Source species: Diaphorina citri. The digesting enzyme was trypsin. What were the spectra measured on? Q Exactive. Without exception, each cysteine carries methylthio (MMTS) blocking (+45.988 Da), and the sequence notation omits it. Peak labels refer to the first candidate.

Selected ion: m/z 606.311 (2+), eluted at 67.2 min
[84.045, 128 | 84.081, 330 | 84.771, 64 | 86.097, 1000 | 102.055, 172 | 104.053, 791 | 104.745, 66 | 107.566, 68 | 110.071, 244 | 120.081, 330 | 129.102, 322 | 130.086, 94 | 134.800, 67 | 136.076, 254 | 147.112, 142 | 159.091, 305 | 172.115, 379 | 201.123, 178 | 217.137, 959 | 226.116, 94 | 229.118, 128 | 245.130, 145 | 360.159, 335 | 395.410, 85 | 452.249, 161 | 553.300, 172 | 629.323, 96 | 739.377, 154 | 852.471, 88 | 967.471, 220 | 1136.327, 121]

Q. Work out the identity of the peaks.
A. 147.112 y1 +K, 452.249 y4 +SFA, 553.300 y5 +T, 739.377 y6 +W, 852.471 y7 +L, 967.471 y8 +D, 245.130 b2 +ML, 360.159 b3 +D, 129.102 y1-H2O, 130.086 y1-NH3, 201.123 y2-NH3, 217.137 a2, 229.118 int. LD, 84.081 K-NH3 immonium, 86.097 L/I immonium, 104.053 M immonium, 120.081 F immonium, 159.091 W immonium

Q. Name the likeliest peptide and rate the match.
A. MLDLWTSFAK 0.99

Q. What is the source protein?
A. Carboxylic ester hydrolase (EST-2, A0A482LR24), residues 492 to 501; number of other genes with the same peptide: 1.